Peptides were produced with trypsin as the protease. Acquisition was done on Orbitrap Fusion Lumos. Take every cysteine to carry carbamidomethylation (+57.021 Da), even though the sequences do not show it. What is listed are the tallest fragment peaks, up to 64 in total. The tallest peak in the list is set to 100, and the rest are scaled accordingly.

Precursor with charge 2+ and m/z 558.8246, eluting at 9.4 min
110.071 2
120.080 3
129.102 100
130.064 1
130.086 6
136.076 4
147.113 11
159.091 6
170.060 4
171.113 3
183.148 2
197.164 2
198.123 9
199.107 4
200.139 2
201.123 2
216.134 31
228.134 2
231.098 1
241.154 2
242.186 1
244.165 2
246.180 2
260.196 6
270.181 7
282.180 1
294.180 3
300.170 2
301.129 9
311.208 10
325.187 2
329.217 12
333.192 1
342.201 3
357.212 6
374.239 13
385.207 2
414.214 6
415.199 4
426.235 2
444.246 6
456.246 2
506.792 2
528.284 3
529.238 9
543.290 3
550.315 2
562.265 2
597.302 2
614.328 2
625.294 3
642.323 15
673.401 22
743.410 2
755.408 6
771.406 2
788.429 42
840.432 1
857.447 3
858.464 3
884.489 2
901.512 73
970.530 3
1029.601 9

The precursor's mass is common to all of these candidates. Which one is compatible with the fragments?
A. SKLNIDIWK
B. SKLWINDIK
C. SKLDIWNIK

Selected: C, SKLDIWNIK. Match counts for b and y ions: 8 for A, 9 for B and 13 for C.

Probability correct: 99%
Identified fragments:
* 147.113 = y1
* 260.196 = y2
* 374.239 = y3
* 673.401 = y5
* 788.429 = y6
* 901.512 = y7
* 1029.601 = y8
* 216.134 = b2
* 329.217 = b3
* 444.246 = b4
* 743.410 = b6
* 857.447 = b7
* 970.530 = b8
* 129.102 = y1-H2O
* 130.086 = y1-NH3
* 242.186 = y2-H2O
* 357.212 = y3-NH3
* 543.290 = y4-NH3
* 771.406 = y6-NH3
* 884.489 = y7-NH3
* 506.792 = y8-NH3(2+)
* 198.123 = b2-H2O
* 199.107 = b2-NH3
* 311.208 = b3-H2O
* 426.235 = b4-H2O
* 550.315 = parent-NH3(2+)
* 200.139 = int. NI-CO
* 228.134 = int. NI
* 300.170 = int. IW
* 301.129 = int. WN
* 342.201 = int. LDI
* 414.214 = int. IWN
* 415.199 = int. DIW
* 528.284 = int. LDIW
* 529.238 = int. DIWN
* 159.091 = immonium W